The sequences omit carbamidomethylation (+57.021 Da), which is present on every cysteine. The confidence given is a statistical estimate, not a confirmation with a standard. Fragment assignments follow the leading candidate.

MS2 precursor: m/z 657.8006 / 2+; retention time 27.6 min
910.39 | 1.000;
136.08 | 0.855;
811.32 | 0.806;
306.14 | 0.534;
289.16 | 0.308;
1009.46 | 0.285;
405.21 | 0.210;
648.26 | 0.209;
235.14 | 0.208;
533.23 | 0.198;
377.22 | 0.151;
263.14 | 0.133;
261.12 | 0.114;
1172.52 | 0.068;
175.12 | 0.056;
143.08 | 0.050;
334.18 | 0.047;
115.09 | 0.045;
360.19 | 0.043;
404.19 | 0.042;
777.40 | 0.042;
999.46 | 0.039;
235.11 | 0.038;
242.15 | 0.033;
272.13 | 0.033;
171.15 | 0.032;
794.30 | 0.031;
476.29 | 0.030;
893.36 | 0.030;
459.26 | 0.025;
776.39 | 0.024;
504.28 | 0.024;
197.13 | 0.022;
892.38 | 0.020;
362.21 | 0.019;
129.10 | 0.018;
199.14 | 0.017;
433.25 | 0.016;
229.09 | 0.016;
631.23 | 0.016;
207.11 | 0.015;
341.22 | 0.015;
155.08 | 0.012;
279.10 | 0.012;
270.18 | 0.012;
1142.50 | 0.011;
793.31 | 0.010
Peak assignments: 175.12: y(1); 289.16: y(2); 404.19: y(3); 533.23: y(4); 648.26: y(5); 811.32: y(6); 910.39: y(7); 1009.46: y(8); 1172.52: y(9); 143.08: b(2); 306.14: b(3); 405.21: b(4); 504.28: b(5); 272.13: y(2)-NH3; 631.23: y(5)-NH3; 793.31: y(6)-H2O; 794.30: y(6)-NH3; 892.38: y(7)-H2O; 893.36: y(7)-NH3; 115.09: a(2); 377.22: a(4); 476.29: a(5); 171.15: internal VV-CO; 199.14: internal VV; 207.11: internal AY-CO; 235.11: internal AY; 235.14: internal YV-CO; 263.14: internal YV; 279.10: internal YD; 334.18: internal AYV; 362.21: internal YVV; 433.25: internal AYVV; 136.08: imm(Y)
Proposed sequence: AAYVVYDQ[+0.9840]DNR 99%
Share of listed intensity explained: 93%; Protein match: Peptidase A1 domain-containing protein (SMACR_03889, A0A8S8ZQ20); Residues: 386-396; Organism: Sordaria macrospora; Stretches of unproven order: none

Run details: Source organism: Sordaria macrospora. Sample conditions: strain: R19027 (wild type); genotype: wild type; genome: PRJNA391581; material: mycelium; time: 7 days; medium: BMM liquid medium; method: trypsin digestion, pH 8. The proteins underwent trypsin digestion.